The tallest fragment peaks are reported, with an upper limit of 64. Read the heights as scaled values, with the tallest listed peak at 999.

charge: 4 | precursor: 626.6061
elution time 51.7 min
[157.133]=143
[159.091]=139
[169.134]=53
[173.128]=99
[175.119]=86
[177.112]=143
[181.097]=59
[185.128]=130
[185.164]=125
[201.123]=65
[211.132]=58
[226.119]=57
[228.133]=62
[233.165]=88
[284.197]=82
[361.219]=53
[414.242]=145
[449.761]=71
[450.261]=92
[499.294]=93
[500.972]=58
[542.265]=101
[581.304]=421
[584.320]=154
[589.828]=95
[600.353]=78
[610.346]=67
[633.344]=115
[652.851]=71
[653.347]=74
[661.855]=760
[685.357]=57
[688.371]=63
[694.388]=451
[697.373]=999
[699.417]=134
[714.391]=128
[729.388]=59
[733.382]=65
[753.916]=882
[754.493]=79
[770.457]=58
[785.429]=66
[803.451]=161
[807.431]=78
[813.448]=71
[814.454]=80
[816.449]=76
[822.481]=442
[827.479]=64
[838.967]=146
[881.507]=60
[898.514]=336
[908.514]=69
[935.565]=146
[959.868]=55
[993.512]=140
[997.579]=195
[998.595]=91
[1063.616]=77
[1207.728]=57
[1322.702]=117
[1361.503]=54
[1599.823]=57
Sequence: LAKWTVQAVLAGSDQLKLGYVSR [very strong]
Formula: C114H187N31O32 | Calculated monoisotopic mass: 2502.3958 Da | Error: -0.2 ppm | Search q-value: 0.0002 | Protein: Eukaryotic translation initiation factor 3 subunit D-1 (eIF3d1, Q9VCK0) | Protein positions: 439-461 | Protein's organism: Drosophila melanogaster | Order not fixed by the main ion series: L1-A2, K3-T5, G19-Y20, V21-S22
Fragment annotation: [(157.133, "a2"), (159.091, "imm W"), (173.128, "internal TV-CO"), (175.119, "y1"), (185.128, "b2"), (201.123, "internal TV"), (228.133, "internal VQ"), (284.197, "internal AVL"), (361.219, "y3"), (414.242, "b7++"), (449.761, "b8++"), (581.304, "y5"), (589.828, "y10++"), (600.353, "b5"), (633.344, "y11++"), (652.851, "y12-H2O++"), (653.347, "y12-NH3++"), (661.855, "y12++"), (688.371, "y13-H2O++"), (694.388, "y6"), (697.373, "y13++"), (699.417, "b6"), (753.916, "y14++"), (803.451, "y15++"), (822.481, "y7"), (827.479, "b7"), (838.967, "y16++"), (898.514, "b8"), (935.565, "y8"), (997.579, "b9"), (1063.616, "y9"), (1322.702, "y12")]

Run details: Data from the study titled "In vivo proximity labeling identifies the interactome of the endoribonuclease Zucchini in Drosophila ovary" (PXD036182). Sample from Drosophila melanogaster. The peptides result from digestion with trypsin. The peptide ions were fragmented by HCD; the mass spectrometer was Orbitrap Eclipse.